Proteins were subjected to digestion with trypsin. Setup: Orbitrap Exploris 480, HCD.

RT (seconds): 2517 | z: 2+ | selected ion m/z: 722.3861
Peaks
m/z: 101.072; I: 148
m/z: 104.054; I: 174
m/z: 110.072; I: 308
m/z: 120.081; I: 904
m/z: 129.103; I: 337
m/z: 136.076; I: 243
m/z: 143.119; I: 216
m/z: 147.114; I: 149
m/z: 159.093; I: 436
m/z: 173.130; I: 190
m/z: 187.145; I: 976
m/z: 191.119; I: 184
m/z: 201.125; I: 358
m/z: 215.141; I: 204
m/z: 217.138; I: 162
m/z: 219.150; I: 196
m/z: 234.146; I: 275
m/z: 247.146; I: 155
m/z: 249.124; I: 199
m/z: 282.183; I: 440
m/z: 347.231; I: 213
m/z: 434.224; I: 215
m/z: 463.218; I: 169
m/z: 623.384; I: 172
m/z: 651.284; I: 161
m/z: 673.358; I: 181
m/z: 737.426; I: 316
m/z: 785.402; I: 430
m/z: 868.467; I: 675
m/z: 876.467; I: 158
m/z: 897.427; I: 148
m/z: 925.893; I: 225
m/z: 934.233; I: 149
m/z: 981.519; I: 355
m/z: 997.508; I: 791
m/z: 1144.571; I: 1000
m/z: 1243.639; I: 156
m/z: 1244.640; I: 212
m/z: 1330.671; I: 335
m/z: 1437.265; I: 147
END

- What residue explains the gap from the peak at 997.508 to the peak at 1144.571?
  The gap is 147.063, which matches phenylalanine (F), residue mass 147.068.

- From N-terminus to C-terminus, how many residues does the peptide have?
  12 residues long.

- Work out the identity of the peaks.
  * 147.114 = y1 +K
* 234.146 = y2 +S
* 347.231 = y3 +L
* 623.384 = y5 +YL
* 737.426 = y6 +N
* 868.467 = y7 +M
* 997.508 = y8 +E
* 1144.571 = y9 +F
* 1243.639 = y10 +V
* 1330.671 = y11 +S
* 201.125 = b2 +LS
* 129.103 = y1-18
* 282.183 = b3-18
* 173.130 = a2
* 219.150 = int. VF-28
* 247.146 = int. VF
* 463.218 = int. SVFE
* 104.054 = imm M
* 120.081 = imm F
* 136.076 = imm Y
* 1244.640 = y10 iso1

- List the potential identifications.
  LSVFEMNYLLSK
ID confidence: firm, 99%
Next best: none in contention

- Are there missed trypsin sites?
  No site was missed.